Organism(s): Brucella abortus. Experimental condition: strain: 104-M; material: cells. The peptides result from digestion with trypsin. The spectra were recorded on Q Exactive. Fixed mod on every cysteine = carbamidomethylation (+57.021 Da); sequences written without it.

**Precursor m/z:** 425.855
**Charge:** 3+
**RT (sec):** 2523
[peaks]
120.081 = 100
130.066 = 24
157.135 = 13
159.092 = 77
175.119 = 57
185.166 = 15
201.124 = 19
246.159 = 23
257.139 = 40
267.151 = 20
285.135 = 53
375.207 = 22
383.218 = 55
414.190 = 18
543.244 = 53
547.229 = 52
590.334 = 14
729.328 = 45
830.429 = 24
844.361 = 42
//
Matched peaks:
175.119  y1
246.159  y2
383.218  y3
543.244  y4
729.328  y5
844.361  y6
285.135  b2
547.229  b4
414.190  b3-H2O
257.139  a2
120.081  imm. F
159.092  imm. W
Peptide: HFFDWCHAR
Conf.: very strong, 99%
Mods: only the fixed ones
Elemental formula: C59H74N18O13S
Monoisotopic mass: 1274.5403 Da
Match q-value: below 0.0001
Taxon: Brucella abortus